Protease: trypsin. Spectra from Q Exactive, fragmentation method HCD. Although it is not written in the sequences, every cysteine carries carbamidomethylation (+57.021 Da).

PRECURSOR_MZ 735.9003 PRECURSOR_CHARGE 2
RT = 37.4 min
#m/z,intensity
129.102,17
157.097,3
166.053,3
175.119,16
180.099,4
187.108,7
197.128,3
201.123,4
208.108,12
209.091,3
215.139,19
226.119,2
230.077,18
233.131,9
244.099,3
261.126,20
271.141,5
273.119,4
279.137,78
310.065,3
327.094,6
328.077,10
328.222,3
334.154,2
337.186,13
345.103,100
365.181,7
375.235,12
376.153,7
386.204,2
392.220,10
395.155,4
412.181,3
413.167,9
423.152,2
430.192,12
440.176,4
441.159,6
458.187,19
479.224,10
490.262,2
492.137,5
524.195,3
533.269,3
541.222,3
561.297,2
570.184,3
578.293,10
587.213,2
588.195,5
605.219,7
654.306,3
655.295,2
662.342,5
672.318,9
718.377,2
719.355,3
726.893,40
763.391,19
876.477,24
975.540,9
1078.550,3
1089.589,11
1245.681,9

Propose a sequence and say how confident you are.
QPGVNVITTADSIR, probability 99%

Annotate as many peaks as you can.
175.119 is y(1); 375.235 is y(3); 490.262 is y(4); 561.297 is y(5); 662.342 is y(6); 763.391 is y(7); 876.477 is y(8); 975.540 is y(9); 1089.589 is y(10); 1245.681 is y(12); 226.119 is b(2); 208.108 is b(2)-H2O; 209.091 is b(2)-NH3; 365.181 is b(4)-NH3; 479.224 is b(5)-NH3; 578.293 is b(6)-NH3; 1078.550 is b(11)-H2O; 726.893 is parent-H2O++; 271.141 is int. GVN

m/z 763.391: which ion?
The annotation at m/z 763.391 is y(7), which stands for the last 7 residues (TTADSIR), charge 1+.